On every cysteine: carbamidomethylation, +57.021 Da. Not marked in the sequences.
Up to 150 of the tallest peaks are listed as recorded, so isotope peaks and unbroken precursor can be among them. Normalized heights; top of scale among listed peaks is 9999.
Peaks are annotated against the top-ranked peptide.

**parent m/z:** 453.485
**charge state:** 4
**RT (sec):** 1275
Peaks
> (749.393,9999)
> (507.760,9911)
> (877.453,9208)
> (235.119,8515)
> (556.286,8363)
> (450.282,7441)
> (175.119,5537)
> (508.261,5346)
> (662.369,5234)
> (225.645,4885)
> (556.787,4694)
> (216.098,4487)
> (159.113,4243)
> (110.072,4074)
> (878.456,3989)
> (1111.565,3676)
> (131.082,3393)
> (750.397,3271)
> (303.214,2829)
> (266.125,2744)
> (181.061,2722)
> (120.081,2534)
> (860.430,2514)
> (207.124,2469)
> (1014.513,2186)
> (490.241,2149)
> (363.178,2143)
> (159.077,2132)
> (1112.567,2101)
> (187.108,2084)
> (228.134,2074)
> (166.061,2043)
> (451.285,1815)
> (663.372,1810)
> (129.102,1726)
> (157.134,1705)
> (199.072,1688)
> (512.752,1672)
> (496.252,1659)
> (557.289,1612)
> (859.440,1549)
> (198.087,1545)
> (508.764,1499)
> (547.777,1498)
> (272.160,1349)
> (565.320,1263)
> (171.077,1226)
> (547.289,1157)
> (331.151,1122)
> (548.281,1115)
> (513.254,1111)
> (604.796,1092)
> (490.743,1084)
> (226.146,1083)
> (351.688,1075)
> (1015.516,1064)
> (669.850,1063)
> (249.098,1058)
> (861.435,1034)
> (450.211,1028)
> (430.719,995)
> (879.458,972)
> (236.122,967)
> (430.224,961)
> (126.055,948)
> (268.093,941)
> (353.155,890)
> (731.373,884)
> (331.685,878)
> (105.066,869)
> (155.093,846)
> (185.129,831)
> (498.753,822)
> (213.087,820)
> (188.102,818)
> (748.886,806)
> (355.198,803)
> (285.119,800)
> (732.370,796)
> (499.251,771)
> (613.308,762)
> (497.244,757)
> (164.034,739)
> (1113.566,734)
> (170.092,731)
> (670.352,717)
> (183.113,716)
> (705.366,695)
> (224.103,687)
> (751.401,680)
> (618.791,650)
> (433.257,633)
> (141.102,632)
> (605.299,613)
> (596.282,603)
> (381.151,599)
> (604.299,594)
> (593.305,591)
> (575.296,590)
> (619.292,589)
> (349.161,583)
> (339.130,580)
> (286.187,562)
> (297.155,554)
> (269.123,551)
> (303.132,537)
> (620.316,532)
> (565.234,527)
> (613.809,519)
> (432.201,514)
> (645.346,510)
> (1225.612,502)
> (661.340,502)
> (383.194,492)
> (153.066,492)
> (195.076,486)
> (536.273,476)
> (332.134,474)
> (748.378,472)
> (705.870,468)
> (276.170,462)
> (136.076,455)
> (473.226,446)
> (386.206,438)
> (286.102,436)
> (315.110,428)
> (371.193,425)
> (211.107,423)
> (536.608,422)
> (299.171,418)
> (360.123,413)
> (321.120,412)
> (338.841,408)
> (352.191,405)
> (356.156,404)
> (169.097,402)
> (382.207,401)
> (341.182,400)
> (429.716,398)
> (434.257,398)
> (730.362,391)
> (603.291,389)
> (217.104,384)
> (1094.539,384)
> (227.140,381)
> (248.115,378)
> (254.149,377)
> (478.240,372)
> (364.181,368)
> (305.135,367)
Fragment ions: 175.119 y1+ +R; 303.214 y2+ +K; 450.282 y3+ +F; 225.645 y3++; 331.685 y5++ +PD; 749.393 y6+ +S; 877.453 y7+ +Q; 1014.513 y8+ +H; 507.760 y8++; 338.841 y8+++; 1111.565 y9+ +P; 556.286 y9++; 371.193 y9+++; 1225.612 y10+ +N; 613.308 y10++; 669.850 y11++ +L; 705.366 y12++ +A; 748.886 y13++ +S; 187.108 b2+ +VS; 286.187 y2-NH3+; 433.257 y3-NH3+; 859.440 y7-H2O+; 860.430 y7-NH3+; 430.224 y7-H2O++; 430.719 y7-NH3++; 498.753 y8-H2O++; 1094.539 y9-NH3+; 547.777 y9-NH3++; 604.299 y10-H2O++; 604.796 y10-NH3++; 661.340 y11-NH3++; 169.097 b2-H2O+; 297.155 b3-H2O+; 159.113 a2+; 131.082 internal SA-CO; 157.134 internal AL-CO; 159.077 internal SA; 185.129 internal AL; 188.102 internal SQ-CO; 198.087 internal SQ-H2O; 207.124 internal PH-CO; 213.087 internal PD; 216.098 internal SQ; 228.134 internal LN; 235.119 internal PH; 254.149 internal SAL-H2O; 266.125 internal HQ; 272.160 internal SAL; 276.170 internal FK; 285.119 internal SQS-H2O; 299.171 internal ALN; 303.132 internal SQS; 349.161 internal NPH; 353.155 internal HQS; 363.178 internal PHQ; 386.206 internal SALN; 450.211 internal PHQS; 110.072 imm(H); 120.081 imm(F); 217.104 internal SQ isotope; 226.146 y3++ isotope; 236.122 internal PH isotope; 364.181 internal PHQ isotope; 434.257 y3-NH3+ isotope; 451.285 y3+ isotope; 499.251 y8-H2O++ isotope; 508.261 y8++ isotope; 508.764 y8++ 2nd isotope; 548.281 y9-NH3++ isotope; 556.787 y9++ isotope; 557.289 y9++ 2nd isotope; 605.299 y10-NH3++ isotope; 613.809 y10++ isotope; 670.352 y11++ isotope; 705.870 y12++ isotope; 750.397 y6+ isotope; 751.401 y6+ 2nd isotope; 861.435 y7-NH3+ isotope; 878.456 y7+ isotope; 879.458 y7+ 2nd isotope; 1015.516 y8+ isotope; 1112.567 y9+ isotope; 1113.566 y9+ 2nd isotope
ID: VSQSALNPHQSPDFKR
Certainty: 0.99
Close rivals: none
Formula: C78H123N25O25
Monoisotopic mass: 1809.9122 Da
Matched intensity: 75%

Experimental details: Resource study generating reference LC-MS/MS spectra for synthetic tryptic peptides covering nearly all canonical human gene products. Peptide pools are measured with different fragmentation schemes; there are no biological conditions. Sample conditions: run type: standard. Fragmentation used: HCD. The peptides are synthetic standards.